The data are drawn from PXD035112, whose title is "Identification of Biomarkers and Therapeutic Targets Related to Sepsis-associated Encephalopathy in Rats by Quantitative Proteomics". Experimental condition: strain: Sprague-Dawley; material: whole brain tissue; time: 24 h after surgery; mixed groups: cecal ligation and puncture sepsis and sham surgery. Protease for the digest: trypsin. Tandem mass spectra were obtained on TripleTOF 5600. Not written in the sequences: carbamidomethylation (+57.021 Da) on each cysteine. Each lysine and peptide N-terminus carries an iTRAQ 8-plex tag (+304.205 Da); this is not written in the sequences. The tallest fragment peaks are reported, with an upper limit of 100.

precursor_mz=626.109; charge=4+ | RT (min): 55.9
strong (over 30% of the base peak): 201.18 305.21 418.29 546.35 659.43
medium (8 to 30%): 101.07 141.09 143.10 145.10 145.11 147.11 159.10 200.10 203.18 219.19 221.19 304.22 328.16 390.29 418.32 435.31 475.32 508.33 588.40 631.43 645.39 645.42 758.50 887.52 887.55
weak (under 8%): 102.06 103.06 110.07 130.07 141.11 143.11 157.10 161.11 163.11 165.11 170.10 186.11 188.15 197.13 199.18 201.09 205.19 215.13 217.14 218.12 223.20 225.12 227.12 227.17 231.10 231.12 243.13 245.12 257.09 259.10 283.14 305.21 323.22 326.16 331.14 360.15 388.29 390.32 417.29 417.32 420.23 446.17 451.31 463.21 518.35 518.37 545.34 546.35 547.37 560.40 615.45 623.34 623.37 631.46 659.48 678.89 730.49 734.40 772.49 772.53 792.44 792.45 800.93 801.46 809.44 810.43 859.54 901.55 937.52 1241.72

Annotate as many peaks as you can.
451.31 y1, 508.33 y2, 623.37 y3, 809.44 y4, 1241.72 y5, 678.89 y6++, 418.29 b1, 546.35 b2, 659.43 b3, 772.53 b4, 901.55 b5, 792.44 y8-NH3++, 390.29 a1, 518.35 a2, 631.43 a3, 360.15 internal PFD, 792.45 internal PFDK, 101.07 Imm-Q, 102.06 Imm-E, 305.21 intact tag

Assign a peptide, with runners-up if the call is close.
LQLLEPFDKWDGK
Reliability: confident, 99%
Competing matches: nothing close

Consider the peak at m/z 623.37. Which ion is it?
The peak at m/z 623.37 is the ion y3, which here means the last 3 residues (DGK), charge 1+.